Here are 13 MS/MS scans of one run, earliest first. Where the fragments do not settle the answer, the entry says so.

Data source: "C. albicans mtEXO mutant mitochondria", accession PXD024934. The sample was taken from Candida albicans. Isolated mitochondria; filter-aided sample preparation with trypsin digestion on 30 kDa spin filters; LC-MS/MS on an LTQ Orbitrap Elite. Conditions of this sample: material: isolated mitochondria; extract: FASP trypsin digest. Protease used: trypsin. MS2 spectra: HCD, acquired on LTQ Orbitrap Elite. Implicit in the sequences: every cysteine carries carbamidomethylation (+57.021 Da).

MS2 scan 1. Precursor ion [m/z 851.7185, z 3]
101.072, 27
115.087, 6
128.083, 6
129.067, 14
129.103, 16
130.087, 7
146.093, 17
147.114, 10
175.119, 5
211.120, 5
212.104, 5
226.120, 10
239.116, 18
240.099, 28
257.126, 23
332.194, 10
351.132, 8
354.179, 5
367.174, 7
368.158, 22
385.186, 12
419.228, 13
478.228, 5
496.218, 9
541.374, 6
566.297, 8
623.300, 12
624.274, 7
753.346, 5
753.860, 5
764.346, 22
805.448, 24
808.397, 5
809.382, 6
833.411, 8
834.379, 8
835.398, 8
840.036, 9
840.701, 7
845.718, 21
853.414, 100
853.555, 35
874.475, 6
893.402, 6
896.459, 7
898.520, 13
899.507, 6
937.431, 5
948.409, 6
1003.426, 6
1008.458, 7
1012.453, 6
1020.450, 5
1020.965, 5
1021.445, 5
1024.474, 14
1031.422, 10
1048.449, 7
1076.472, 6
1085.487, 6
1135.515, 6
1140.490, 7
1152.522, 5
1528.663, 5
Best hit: QQQQQQQEPQQQSENQFSGQK with a sodium ion in place of a proton (+21.982 Da); the site is not settled (prob. 0.90)
Source protein: Ras-like protein 1 (RAS1, Q59XU5)
Protein's organism: Candida albicans
Assigned peaks: 101.072 [a(1)]; 129.103 [y(1)-H2O]; 130.087 [y(1)-NH3]; 147.114 [y(1)]; 226.120 [internal PQ]; 239.116 [b(2)-H2O]; 240.099 [b(2)-NH3]; 257.126 [b(2)]; 332.194 [y(3)]; 354.179 [internal PQQ]; 367.174 [b(3)-H2O]; 368.158 [b(3)-NH3]; 385.186 [b(3)]; 419.228 [y(4)]; 496.218 [b(4)-NH3]; 566.297 [y(5)]; 623.300 [b(5)-H2O]; 624.274 [b(5)-NH3]; 808.397 [y(7)]; 845.718 [p-H2O+++]; 937.431 [y(8)]; 948.409 [y(16)-NH3++]; 1012.453 [y(17)-NH3++]; 1020.450 [a(8)]; 1020.965 [y(17)++]; 1021.445 [a(8) isotope]; 1024.474 [y(9)]; 1031.422 [b(8)-NH3]; 1048.449 [b(8)]; 1076.472 [y(18)-NH3++]; 1135.515 [y(10)-NH3]; 1140.490 [y(19)-NH3++]; 1152.522 [y(10)]

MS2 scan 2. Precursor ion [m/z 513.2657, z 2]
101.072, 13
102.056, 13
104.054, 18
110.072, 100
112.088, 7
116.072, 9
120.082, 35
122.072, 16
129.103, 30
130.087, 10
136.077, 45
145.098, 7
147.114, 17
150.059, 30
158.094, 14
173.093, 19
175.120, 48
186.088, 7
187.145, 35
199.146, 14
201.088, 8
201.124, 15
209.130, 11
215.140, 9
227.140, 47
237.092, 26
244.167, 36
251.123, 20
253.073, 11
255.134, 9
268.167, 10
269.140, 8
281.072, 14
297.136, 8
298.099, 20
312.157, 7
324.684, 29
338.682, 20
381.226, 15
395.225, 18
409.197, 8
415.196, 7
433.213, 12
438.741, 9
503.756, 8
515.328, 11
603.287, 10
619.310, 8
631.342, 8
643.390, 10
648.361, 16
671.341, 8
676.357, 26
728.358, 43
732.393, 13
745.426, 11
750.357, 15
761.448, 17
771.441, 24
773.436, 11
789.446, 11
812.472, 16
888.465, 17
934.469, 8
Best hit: HDRPGLLSM (prob. 0.98)
Calculated monoisotopic mass: 1024.5124 Da
Backbone bonds with an ion: 6 of 8
Assigned peaks: 104.054 [imm(M)]; 110.072 [imm(H)]; 112.088 [imm(R-NH3)]; 150.059 [y(1)]; 237.092 [y(2)]; 268.167 [internal PGL]; 338.682 [b(6)++]; 395.225 [b(7)++]; 409.197 [b(3)]; 438.741 [b(8)++]; 648.361 [a(6)]; 676.357 [b(6)]; 761.448 [a(7)]; 773.436 [y(7)]; 789.446 [b(7)]; 888.465 [y(8)]

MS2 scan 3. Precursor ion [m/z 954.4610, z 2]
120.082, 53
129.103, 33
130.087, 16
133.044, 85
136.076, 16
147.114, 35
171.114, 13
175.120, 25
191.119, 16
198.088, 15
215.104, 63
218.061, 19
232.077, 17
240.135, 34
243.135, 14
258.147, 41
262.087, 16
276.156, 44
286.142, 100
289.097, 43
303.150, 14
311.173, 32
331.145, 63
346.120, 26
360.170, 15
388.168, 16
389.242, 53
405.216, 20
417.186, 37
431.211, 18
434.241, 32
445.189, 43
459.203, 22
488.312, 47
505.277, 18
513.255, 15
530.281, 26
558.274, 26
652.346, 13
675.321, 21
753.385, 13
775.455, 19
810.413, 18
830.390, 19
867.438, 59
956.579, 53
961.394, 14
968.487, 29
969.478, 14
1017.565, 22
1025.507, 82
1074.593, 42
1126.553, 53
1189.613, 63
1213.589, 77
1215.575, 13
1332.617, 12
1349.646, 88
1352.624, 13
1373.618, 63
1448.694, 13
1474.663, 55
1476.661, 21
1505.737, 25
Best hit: IGCAGVCN[Deamidated]GGGGASSIVIEK isolated at M+1 (prob. 0.90)
Calculated monoisotopic mass: 1905.8924 Da
Backbone bonds with an ion: 13 of 19
Source protein: Acetyl-CoA acetyltransferase (ERG10, A0A1D8PH52)
Protein's organism: Candida albicans
Assigned peaks: 129.103 [y(1)-H2O]; 130.087 [y(1)-NH3]; 133.044 [imm(C(cam))]; 147.114 [y(1)]; 171.114 [b(2)]; 258.147 [y(2)-H2O]; 276.156 [y(2)]; 289.097 [internal GCA]; 303.150 [a(3)]; 331.145 [b(3)]; 346.120 [internal GCAG]; 388.168 [internal CAGV]; 389.242 [y(3)]; 431.211 [a(5)]; 459.203 [b(5)]; 488.312 [y(4)]; 530.281 [a(6)]; 558.274 [b(6)]; 675.321 [y(14)++]; 775.455 [y(7)]; 1017.565 [y(11)]; 1074.593 [y(12)]; 1189.613 [y(13)]; 1332.617 [y(14)-NH3]; 1349.646 [y(14)]; 1505.737 [y(16)]

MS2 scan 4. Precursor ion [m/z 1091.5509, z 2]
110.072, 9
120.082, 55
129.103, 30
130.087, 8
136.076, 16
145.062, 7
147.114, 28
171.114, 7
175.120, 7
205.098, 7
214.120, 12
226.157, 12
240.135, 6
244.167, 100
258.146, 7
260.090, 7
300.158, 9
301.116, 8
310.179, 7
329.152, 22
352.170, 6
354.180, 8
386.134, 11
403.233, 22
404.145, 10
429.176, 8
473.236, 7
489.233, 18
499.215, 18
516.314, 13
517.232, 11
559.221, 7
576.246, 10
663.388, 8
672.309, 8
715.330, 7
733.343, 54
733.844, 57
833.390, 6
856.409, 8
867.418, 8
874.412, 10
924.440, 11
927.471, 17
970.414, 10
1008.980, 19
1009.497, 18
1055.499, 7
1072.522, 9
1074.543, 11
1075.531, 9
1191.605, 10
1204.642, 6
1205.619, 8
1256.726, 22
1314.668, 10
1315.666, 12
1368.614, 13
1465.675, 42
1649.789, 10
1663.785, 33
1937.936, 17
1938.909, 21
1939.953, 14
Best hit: GGVVSAVCHGPAIFENLNDPK isolated at M+1 (prob. 0.80)
Assigned peaks: 110.072 [imm(H)]; 120.082 [imm(F)]; 129.103 [y(1)-H2O]; 130.087 [y(1)-NH3]; 147.114 [y(1)]; 214.120 [b(3)]; 226.157 [y(2)-H2O]; 240.135 [internal VSA-H2O]; 244.167 [y(2)]; 258.146 [internal VSA]; 473.236 [y(4)]; 867.418 [b(9)]; 924.440 [b(10)]; 1008.980 [b(20)-H2O++]; 1009.497 [b(20)-NH3++]; 1072.522 [y(9)-NH3]; 1205.619 [b(13)]; 1314.668 [y(12)]; 1315.666 [y(12) isotope]; 1937.936 [b(19)]

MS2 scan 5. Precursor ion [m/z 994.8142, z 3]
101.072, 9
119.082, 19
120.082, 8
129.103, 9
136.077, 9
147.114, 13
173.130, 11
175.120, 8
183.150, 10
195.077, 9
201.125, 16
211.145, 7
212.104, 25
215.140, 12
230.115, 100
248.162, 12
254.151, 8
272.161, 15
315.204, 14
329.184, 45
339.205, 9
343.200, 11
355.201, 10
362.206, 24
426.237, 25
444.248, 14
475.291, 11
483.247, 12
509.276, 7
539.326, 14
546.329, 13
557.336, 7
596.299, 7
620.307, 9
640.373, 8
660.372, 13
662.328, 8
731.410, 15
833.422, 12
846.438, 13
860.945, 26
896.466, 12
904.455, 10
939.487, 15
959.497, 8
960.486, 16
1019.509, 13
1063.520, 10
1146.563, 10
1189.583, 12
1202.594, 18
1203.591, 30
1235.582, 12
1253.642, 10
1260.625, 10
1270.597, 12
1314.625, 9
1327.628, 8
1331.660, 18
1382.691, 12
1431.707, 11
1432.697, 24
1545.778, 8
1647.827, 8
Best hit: TQVIADNDSPFEGLYAAGEVAGGVHGHNR isolated at M+1 (prob. 0.75); TQVIADN[Deamidated]DSPFEGLYAAGEVAGGVHGHNR (prob. 0.15)
Source protein: Fumarate reductase (OSM2, Q5AKX2)
Protein's organism: Candida albicans
Assigned peaks for the leading candidate: 101.072 [imm(Q)]; 120.082 [imm(F)]; 136.077 [imm(Y)]; 175.120 [y(1)]; 212.104 [b(2)-H2O]; 230.115 [b(2)]; 329.184 [b(3)]; 483.247 [y(4)]; 620.307 [y(5)]; 833.422 [y(8)]; 904.455 [y(9)]; 1019.509 [y(20)++]; 1189.583 [y(12)]; 1260.625 [y(13)]; 1270.597 [y(25)++]; 1314.625 [y(14)-NH3]; 1331.660 [y(14)]; 1431.707 [y(28)-H2O++]; 1647.827 [y(17)-NH3]

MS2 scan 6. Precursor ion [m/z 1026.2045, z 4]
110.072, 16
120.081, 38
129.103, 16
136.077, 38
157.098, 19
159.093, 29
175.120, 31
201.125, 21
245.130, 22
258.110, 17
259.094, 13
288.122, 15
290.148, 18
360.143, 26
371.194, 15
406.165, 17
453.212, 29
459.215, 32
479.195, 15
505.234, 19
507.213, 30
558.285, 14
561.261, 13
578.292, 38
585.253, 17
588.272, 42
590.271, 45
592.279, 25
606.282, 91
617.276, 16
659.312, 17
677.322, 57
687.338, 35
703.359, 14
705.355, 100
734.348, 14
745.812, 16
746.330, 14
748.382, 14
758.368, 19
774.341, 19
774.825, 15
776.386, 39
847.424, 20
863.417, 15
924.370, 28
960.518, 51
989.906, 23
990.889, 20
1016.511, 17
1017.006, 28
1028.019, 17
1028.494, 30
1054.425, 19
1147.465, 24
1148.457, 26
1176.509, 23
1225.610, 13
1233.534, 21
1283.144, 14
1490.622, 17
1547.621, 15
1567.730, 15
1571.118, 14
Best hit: VGVPEDHILPGSVEDNFWEMGDQGPCGPCSEIHYDR isolated at M+3 (prob. 0.80); VGVPEDHILPGSVEDN[Deamidated]FWEMGDQGPCGPCSEIHYDR isolated at M+2 (prob. 0.05)
Source protein: Alanine--tRNA ligase (ALA1, Q5A8K2)
Protein's organism: Candida albicans
Assigned peaks for the leading candidate: 110.072 [imm(H)]; 120.081 [imm(F)]; 129.103 [a(2)]; 136.077 [imm(Y)]; 157.098 [b(2)]; 159.093 [imm(W)]; 175.120 [y(1)]; 290.148 [y(2)]; 453.212 [y(3)]; 585.253 [internal PGSVED]; 590.271 [y(4)]; 592.279 [internal PEDHI]; 617.276 [y(10)++]; 703.359 [y(5)]; 734.348 [b(7)]; 745.812 [y(12)++]; 774.341 [y(13)++]; 847.424 [b(8)]; 924.370 [y(16)++]; 960.518 [b(9)]; 989.906 [y(17)++]; 1054.425 [y(18)++]; 1147.465 [y(19)++]; 1176.509 [y(9)]; 1233.534 [y(10)]; 1490.622 [y(12)]; 1547.621 [y(13)]

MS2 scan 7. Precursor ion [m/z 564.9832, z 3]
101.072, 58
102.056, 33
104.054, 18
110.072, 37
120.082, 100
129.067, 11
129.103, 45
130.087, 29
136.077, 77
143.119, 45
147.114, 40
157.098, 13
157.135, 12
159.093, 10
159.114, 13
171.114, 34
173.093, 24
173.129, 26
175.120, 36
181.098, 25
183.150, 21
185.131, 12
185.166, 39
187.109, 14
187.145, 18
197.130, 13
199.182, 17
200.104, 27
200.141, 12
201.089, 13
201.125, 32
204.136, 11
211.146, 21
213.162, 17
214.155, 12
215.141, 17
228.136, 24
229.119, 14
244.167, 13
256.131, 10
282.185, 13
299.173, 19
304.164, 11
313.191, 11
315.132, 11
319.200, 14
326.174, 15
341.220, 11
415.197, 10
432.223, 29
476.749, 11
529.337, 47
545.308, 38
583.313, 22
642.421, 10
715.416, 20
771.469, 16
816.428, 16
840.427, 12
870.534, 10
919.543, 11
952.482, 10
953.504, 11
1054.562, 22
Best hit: VAQLVQTLEQHDALK (prob. 0.95)
Calculated monoisotopic mass: 1691.9206 Da
Backbone bonds with an ion: 6 of 14
Source protein: ATP synthase subunit alpha (ATP1, A0A1D8PDC4)
Protein's organism: Candida albicans
Assigned peaks: 101.072 [imm(Q)]; 102.056 [imm(E)]; 110.072 [imm(H)]; 129.103 [y(1)-H2O]; 130.087 [y(1)-NH3]; 143.119 [a(2)]; 147.114 [y(1)]; 171.114 [b(2)]; 299.173 [b(3)]; 840.427 [y(7)]; 953.504 [y(8)]; 1054.562 [y(9)]

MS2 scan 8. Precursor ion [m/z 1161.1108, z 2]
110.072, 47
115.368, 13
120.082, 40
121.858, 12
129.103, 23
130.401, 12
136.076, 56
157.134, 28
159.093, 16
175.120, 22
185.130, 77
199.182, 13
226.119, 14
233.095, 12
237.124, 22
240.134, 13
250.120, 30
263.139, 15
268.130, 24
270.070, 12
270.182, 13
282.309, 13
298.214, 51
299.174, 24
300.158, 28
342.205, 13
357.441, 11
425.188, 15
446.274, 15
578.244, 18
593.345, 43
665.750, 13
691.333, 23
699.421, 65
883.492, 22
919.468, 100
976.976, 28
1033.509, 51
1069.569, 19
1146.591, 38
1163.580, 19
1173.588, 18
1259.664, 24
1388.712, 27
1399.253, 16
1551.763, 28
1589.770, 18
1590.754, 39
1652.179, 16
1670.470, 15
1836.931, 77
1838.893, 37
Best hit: AILANPSTYEILNPNDFGLTR isolated at M+2 (prob. 0.95)
Calculated monoisotopic mass: 2318.1907 Da
Backbone bonds with an ion: 12 of 20
Source protein: homocitrate synthase (LYS22, Q59TC4)
Protein's organism: Candida albicans
Assigned peaks: 120.082 [imm(F)]; 136.076 [imm(Y)]; 157.134 [a(2)]; 175.120 [y(1)]; 185.130 [b(2)]; 298.214 [b(3)]; 299.174 [internal LAN]; 446.274 [y(4)]; 578.244 [internal PSTYE]; 593.345 [y(5)]; 691.333 [y(6)-NH3]; 919.468 [y(8)]; 1033.509 [y(9)]; 1146.591 [y(10)]; 1259.664 [y(11)]; 1388.712 [y(12)]; 1551.763 [y(13)]; 1836.931 [y(16)]

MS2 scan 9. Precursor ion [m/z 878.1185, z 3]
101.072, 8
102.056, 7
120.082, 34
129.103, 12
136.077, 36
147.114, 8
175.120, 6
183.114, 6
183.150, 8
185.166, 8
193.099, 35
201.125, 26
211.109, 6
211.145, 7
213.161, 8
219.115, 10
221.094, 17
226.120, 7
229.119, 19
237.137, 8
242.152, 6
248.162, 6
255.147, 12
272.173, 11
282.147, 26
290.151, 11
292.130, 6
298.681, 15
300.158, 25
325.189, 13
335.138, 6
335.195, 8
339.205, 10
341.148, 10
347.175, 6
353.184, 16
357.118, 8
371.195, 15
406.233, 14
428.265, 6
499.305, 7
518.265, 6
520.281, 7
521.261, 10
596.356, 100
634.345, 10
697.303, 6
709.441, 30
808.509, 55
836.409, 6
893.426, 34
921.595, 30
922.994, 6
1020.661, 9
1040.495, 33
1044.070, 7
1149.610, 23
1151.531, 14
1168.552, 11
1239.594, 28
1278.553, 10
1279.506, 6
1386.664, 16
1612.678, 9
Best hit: GYNPDQIEEALTGSDVIVIPAGVPR plus a sodium ion in place of a proton (+21.982 Da), site not determined (prob. 0.90)
Source protein: Malate dehydrogenase (MDH1-1, Q5AMP4)
Protein's organism: Candida albicans
Assigned peaks: 101.072 [imm(Q)]; 102.056 [imm(E)]; 136.077 [imm(Y)]; 175.120 [y(1)]; 183.150 [internal IP-CO]; 185.166 [internal VI-CO]; 193.099 [a(2)]; 211.145 [internal IP]; 213.161 [internal VI]; 221.094 [b(2)]; 226.120 [internal PAG]; 242.152 [internal QI]; 255.147 [y(2)-NH3]; 272.173 [y(2)]; 298.681 [y(6)++]; 325.189 [internal PAGV]; 335.138 [b(3)]; 339.205 [internal IPAG]; 341.148 [internal PDQ]; 428.265 [y(4)]; 499.305 [y(5)]; 596.356 [y(6)]; 709.441 [y(7)]; 808.509 [y(8)]; 921.595 [y(9)]; 922.994 [y(18)++]; 1020.661 [y(10)]; 1149.610 [y(22)++]; 1612.678 [b(15)]

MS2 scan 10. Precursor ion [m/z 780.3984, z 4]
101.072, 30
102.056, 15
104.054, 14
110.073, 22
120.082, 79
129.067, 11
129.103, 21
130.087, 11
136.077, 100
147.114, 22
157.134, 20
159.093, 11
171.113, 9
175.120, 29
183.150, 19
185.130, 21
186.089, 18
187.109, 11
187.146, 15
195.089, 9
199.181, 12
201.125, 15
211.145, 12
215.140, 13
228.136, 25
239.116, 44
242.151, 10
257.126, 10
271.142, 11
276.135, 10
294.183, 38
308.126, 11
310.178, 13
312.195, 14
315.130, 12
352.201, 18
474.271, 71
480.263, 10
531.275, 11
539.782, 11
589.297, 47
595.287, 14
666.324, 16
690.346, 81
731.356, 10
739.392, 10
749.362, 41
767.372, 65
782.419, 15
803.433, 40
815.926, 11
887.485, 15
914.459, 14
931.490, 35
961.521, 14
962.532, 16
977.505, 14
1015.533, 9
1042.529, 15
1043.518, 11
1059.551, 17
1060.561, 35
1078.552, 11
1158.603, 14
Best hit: THLQDATPLTLGQEFSGYVQQLTN[Deamidated]GIER isolated at M+1 (prob. 0.90)
Calculated monoisotopic mass: 3116.5415 Da
Backbone bonds with an ion: 15 of 27
Source protein: fumarate hydratase (FUM12, A0A1D8PKV4)
Protein's organism: Candida albicans
Assigned peaks: 101.072 [imm(Q)]; 102.056 [imm(E)]; 110.073 [imm(H)]; 120.082 [imm(F)]; 136.077 [imm(Y)]; 171.113 [internal LG]; 175.120 [y(1)]; 183.150 [internal PL-CO]; 186.089 [internal GQ]; 187.146 [internal LT-CO]; 211.145 [internal PL]; 215.140 [internal LT]; 228.136 [internal VQ]; 239.116 [b(2)]; 242.151 [internal LQ]; 257.126 [internal QQ]; 294.183 [internal TPL-H2O]; 308.126 [internal SGY]; 312.195 [internal TPL]; 315.130 [internal QDA]; 352.201 [b(3)]; 474.271 [y(4)]; 480.263 [b(4)]; 531.275 [b(10)-NH3++]; 539.782 [b(10)++]; 589.297 [y(5)]; 595.287 [b(5)]; 666.324 [b(6)]; 690.346 [y(6)]; 749.362 [b(7)-H2O]; 767.372 [b(7)]; 803.433 [y(7)]; 914.459 [y(8)-NH3]; 931.490 [y(8)]; 977.505 [b(9)]; 1042.529 [y(9)-NH3]; 1059.551 [y(9)]; 1060.561 [y(9) isotope]; 1078.552 [b(10)]

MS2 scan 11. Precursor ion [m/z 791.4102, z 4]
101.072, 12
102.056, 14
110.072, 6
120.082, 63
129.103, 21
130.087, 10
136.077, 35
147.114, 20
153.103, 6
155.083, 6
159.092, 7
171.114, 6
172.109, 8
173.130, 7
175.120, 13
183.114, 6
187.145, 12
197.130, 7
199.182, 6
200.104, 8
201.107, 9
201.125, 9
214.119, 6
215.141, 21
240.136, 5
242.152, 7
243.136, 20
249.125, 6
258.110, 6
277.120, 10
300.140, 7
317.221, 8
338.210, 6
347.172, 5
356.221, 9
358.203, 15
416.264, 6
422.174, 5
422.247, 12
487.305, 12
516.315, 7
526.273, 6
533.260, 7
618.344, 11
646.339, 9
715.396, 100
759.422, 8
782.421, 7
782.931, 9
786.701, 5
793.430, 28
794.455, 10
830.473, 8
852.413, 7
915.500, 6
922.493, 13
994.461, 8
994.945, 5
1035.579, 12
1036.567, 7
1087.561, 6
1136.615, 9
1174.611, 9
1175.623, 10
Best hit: ELLMGIFEAGFEKPSPIQEESIPMALAGR isolated at M+2 (prob. 0.80); ELLMGIFEAGFEKPSPIQ[Deamidated]EESIPMALAGR isolated at M+1 (prob. 0.10)
Source protein: ATP-dependent RNA helicase DHH1 (DHH1, Q5AAW3)
Protein's organism: Candida albicans
Assigned peaks for the leading candidate: 101.072 [imm(Q)]; 102.056 [a(1)]; 120.082 [imm(F)]; 175.120 [y(1)]; 215.141 [a(2)]; 242.152 [internal LAG]; 243.136 [b(2)]; 258.110 [internal EAG]; 300.140 [internal PMA]; 338.210 [b(3)-H2O]; 356.221 [b(3)]; 358.203 [y(7)++]; 416.264 [y(4)]; 487.305 [y(5)]; 526.273 [b(5)-H2O]; 618.344 [y(6)]; 715.396 [y(7)]

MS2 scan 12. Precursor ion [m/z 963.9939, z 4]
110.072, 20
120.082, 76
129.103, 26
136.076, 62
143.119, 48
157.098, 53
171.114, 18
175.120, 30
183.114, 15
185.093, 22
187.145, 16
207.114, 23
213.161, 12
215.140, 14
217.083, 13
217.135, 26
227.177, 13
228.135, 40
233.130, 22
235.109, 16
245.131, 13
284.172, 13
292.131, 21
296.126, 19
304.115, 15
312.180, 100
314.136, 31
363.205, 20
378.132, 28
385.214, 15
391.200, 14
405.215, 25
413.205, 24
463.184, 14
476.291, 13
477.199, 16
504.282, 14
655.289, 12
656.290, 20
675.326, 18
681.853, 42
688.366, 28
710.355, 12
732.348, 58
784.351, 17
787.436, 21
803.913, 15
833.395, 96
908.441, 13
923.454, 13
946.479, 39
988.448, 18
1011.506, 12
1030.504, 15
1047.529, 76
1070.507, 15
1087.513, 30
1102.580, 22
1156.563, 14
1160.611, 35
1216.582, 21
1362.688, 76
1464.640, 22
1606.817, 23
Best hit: VGAYLLSDMAHISGLVSAGVTDSPFPYSDIVTTTTHK isolated at M+2 (prob. 0.90)
Calculated monoisotopic mass: 3849.9135 Da
Backbone bonds with an ion: 11 of 36
Source protein: Serine hydroxymethyltransferase (SHM1, A0A1D8PRB3)
Protein's organism: Candida albicans
Assigned peaks: 110.072 [imm(H)]; 120.082 [imm(F)]; 129.103 [a(2)]; 136.076 [imm(Y)]; 157.098 [b(2)]; 228.135 [b(3)]; 284.172 [y(2)]; 292.131 [internal GAY]; 304.115 [internal TDS]; 363.205 [a(4)]; 391.200 [b(4)]; 405.215 [internal GAYL]; 463.184 [internal PYSD]; 476.291 [a(5)]; 504.282 [b(5)]; 681.853 [y(12)++]; 688.366 [y(6)]; 787.436 [y(7)]; 803.913 [y(14)++]; 1011.506 [y(29)+++]; 1102.580 [y(10)]; 1362.688 [y(12)]; 1606.817 [y(14)]

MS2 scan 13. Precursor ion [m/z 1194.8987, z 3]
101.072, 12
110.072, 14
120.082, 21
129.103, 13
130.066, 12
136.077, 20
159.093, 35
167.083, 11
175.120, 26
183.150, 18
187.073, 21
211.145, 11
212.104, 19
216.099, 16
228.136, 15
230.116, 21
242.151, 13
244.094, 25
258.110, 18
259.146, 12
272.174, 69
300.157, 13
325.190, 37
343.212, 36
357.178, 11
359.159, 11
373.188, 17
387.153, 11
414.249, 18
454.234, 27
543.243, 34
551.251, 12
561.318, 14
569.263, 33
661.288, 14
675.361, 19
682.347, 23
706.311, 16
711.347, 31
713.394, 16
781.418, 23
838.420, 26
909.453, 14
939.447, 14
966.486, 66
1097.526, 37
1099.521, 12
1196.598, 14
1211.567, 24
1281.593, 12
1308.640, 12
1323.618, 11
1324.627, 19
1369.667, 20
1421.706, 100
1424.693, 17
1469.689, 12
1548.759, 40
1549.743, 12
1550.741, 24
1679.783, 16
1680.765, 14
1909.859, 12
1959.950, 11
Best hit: DALNEYPN[Deamidated]LEDLVWTQEEPLNMGAYNFAAPR isolated at M+1 (prob. 0.45); DALNEYPNLEDLVWTQEEPLNMGAYNFAAPR isolated at M+2 (prob. 0.30); DALNEYPNLEDLVWTQ[Deamidated]EEPLNMGAYNFAAPR isolated at M+1 (prob. 0.10)
Source protein: 2-oxoglutarate dehydrogenase, mitochondrial (KGD1, A0A1D8PJ26)
Protein's organism: Candida albicans
Assigned peaks for the leading candidate: 101.072 [imm(Q)]; 120.082 [imm(F)]; 136.077 [imm(Y)]; 159.093 [imm(W)]; 175.120 [y(1)]; 183.150 [internal PL-CO]; 187.073 [b(2)]; 211.145 [internal PL]; 212.104 [internal TQ-H2O]; 216.099 [internal NE-CO]; 228.136 [internal LN]; 230.116 [internal TQ]; 244.094 [internal NE]; 258.110 [internal QE]; 272.174 [y(2)]; 300.157 [b(3)]; 325.190 [internal PLN]; 343.212 [y(3)]; 357.178 [internal LNE]; 359.159 [internal TQE]; 387.153 [internal QEE]; 414.249 [y(4)]; 454.234 [internal EPLN]; 543.243 [b(5)]; 561.318 [y(5)]; 675.361 [y(6)]; 706.311 [b(6)]; 711.347 [y(13)++]; 838.420 [y(7)]; 909.453 [y(8)]; 966.486 [y(9)]; 1097.526 [y(10)]; 1211.567 [y(11)]; 1421.706 [y(13)]; 1469.689 [b(13)-H2O]; 1550.741 [y(14)]; 1679.783 [y(15)]